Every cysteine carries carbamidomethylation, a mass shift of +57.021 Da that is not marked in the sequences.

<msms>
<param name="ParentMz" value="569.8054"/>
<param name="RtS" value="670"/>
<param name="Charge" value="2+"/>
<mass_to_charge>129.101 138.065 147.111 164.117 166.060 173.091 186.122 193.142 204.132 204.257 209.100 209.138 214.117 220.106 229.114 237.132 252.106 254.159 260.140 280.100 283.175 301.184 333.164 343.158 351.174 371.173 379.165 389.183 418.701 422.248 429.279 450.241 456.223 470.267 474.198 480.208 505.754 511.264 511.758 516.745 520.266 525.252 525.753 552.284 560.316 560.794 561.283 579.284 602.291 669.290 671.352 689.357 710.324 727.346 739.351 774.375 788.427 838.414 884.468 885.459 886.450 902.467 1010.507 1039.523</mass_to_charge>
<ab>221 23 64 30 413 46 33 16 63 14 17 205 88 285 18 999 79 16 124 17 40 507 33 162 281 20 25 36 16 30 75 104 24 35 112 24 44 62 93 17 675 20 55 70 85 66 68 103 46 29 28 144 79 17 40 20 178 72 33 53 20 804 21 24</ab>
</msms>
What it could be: {"VHNVEMKPGK": 0.99}
Elemental formula: C49H83N15O14S
Mass error: -0.2 ppm
Backbone bonds with an ion: 9 of 9
Measured neutral mass: 1137.596 Da
Specificity: one end was not made by the enzyme
Residues whose order the peaks leave open: none
Peak annotations: [(237.132, "b2"), (902.467, "y8"), (520.266, "y9 2+"), (301.184, "y3"), (351.174, "b3"), (129.101, "y1-H2O"), (209.138, "a2"), (788.427, "y7"), (343.158, "internal NVE"), (689.357, "y6"), (260.140, "internal MK"), (474.198, "internal NVEM"), (450.241, "b4"), (579.284, "b5"), (511.758, "y9-NH3 2+"), (214.117, "internal NV"), (560.316, "y5"), (252.106, "internal HN"), (710.324, "b6"), (429.279, "y4"), (838.414, "b7"), (561.283, "precursor-NH3 2+"), (560.794, "precursor-H2O 2+"), (147.111, "y1"), (204.132, "y2"), (511.264, "y9-H2O 2+"), (283.175, "y3-H2O"), (389.183, "internal EMK"), (186.122, "y2-H2O"), (333.164, "b3-H2O"), (422.248, "a4"), (671.352, "y6-H2O"), (1039.523, "y9"), (371.173, "internal EMK-H2O"), (229.114, "internal VE")]

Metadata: Proteolysis: trypsin. Setup: Orbitrap Exploris 480, HCD.